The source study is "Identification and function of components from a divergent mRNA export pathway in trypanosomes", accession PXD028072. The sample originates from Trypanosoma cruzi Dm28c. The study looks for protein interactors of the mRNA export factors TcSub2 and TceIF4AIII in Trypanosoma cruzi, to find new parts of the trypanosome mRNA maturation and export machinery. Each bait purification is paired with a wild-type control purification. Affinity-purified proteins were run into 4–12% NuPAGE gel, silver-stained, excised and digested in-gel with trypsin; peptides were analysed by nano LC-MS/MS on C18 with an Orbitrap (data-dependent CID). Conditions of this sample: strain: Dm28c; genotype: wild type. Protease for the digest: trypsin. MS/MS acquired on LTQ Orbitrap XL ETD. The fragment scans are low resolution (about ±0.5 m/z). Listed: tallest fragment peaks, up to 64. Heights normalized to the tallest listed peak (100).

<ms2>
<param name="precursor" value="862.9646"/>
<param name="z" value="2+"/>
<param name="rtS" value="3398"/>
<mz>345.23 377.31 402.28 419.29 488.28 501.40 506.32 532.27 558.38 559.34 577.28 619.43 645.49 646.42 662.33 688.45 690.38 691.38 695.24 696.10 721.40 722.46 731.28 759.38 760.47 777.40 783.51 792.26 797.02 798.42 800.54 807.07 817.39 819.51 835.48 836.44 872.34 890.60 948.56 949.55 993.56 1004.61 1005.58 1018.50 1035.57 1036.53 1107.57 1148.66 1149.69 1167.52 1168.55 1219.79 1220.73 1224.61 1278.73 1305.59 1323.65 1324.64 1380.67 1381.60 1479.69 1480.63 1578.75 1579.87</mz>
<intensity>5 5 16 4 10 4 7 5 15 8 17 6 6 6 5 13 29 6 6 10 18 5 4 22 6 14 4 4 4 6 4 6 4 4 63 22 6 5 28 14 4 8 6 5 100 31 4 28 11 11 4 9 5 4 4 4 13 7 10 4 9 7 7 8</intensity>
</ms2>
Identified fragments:
1035.57,y10
835.48,y8
1036.53,y10 isotope
690.38,b7
1148.66,y11
948.56,y9
836.44,y8 isotope
759.38,b8-18
721.40,y7
577.28,b6
402.28,y4
558.38,y6
949.55,y9 isotope
777.40,b8
1323.65,b13
1149.69,y11 isotope
1167.52,b11
1380.67,b14
488.28,b5-18
1479.69,b15
1219.79,y12
1004.61,b10
1579.87,b16 isotope
506.32,b5
1324.64,b13 isotope
1578.75,b16
1480.63,b15 isotope
1005.58,b10 isotope
760.47,b8-18 isotope
691.38,b7 isotope
662.33,a7
377.31,b4
890.60,b9
345.23,y3
1018.50,y10-17
722.46,y7 isotope
1220.73,y12 isotope
1381.60,b14 isotope
501.40,y5
1168.55,b11 isotope
1305.59,b13-18
1224.61,b12
Candidates:
#1 AAYAEAISLNYGVGVVK [confident, 99%]
Modifications: none | Elemental formula: C79H125N19O24 | Calculated monoisotopic mass: 1723.9145 Da | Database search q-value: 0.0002 | Organism: Trypanosoma cruzi | Observed mass: 1723.915 Da | Order taken from the database: A1-A4